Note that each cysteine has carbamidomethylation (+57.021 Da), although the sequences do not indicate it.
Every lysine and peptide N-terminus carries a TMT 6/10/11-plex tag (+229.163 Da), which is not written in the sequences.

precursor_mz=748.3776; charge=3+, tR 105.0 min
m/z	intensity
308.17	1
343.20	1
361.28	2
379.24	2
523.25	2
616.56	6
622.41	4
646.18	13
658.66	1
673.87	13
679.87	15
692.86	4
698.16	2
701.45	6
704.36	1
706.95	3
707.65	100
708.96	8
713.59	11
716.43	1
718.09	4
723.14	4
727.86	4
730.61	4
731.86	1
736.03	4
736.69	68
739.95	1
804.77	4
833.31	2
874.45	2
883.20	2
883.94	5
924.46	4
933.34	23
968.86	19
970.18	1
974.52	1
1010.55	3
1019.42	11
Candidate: VTFIHPNNYEYGTVATTS
Est. probability: 0.99
Theoretical neutral mass: 2242.1109 Da | Backbone bonds with an ion: 5 of 17 | Observed mass: 2242.111 Da | Specificity: one end was not made by the enzyme
Peak labels:
308.17	1	?
343.20	1	?
361.28	2	?
379.24	2	?
523.25	2	?
616.56	6	?
622.41	4	?
646.18	13	?
658.66	1	?
673.87	13	?
679.87	15	?
692.86	4	?
698.16	2	?
701.45	6	?
704.36	1	?
706.95	3	?
707.65	100	?
708.96	8	?
713.59	11	?
716.43	1	?
718.09	4	?
723.14	4	b10 2+
727.86	4	?
730.61	4	?
731.86	1	?
736.03	4	?
736.69	68	?
739.95	1	?
804.77	4	?
833.31	2	?
874.45	2	b13-H2O 2+
883.20	2	?
883.94	5	?
924.46	4	b6
933.34	23	b14 2+
968.86	19	b15 2+
970.18	1	?
974.52	1	?
1010.55	3	?
1019.42	11	b16 2+

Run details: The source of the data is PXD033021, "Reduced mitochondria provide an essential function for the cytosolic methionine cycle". The sample derives from Paratrimastix pyriformis. Experimental condition: material: cells; tmt channels: differential centrifugation subcellular fractions (LOPIT). Digestion: trypsin. Instrument = Orbitrap Fusion; fragmentation = CID. Low-resolution MS/MS; allow 0.5 m/z on fragment masses.